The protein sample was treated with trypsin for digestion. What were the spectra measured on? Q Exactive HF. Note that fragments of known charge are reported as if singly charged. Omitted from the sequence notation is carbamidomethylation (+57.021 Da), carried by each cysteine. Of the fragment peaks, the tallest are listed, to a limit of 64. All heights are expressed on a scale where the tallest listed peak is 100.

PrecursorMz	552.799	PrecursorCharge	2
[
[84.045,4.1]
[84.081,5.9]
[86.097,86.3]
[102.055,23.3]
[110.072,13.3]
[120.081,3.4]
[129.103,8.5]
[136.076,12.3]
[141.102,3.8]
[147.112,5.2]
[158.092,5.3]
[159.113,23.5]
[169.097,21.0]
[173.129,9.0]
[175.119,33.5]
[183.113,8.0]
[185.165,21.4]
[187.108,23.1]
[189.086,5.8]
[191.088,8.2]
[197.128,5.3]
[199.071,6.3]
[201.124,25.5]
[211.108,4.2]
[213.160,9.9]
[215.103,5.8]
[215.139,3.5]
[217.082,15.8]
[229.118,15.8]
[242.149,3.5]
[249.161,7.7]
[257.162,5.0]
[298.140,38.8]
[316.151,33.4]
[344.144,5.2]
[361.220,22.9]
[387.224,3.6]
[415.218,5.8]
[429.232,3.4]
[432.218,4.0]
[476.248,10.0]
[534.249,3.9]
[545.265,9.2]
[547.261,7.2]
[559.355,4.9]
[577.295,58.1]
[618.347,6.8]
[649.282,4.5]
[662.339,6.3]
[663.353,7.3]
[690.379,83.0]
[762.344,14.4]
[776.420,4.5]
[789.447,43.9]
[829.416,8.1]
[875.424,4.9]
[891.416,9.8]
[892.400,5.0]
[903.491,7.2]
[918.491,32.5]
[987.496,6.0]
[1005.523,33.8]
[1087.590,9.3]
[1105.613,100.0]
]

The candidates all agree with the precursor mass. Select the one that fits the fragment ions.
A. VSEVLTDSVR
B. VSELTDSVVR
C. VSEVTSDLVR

Candidate A: VSEVLTDSVR. b and y ions matched in the spectrum: 11 for A, 7 for B and 8 for C.

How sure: confident, 99%
Peak assignments: Imm-E-H2O = 84.045; Imm-L/I = 86.097; Imm-E = 102.055; y1-NH3 = 158.092; a2 = 159.113; b2-H2O = 169.097; y1 = 175.119; internal VL-CO = 185.165; b2 = 187.108; internal SE-CO = 189.086; internal LT-H2O = 197.128; internal SE-H2O = 199.071; internal EV-CO = 201.124; internal EV-H2O = 211.108; internal VL = 213.160; internal LT = 215.139; internal SE = 217.082; internal EV = 229.118; y2-NH3 = 257.162; b3-H2O = 298.140; b3 = 316.151; y3 = 361.220; a4 = 387.224; b4 = 415.218; internal SEVL = 429.232; y4 = 476.248; y5 = 577.295; y6 = 690.379; y7 = 789.447; y8 = 918.491; y9 = 1005.523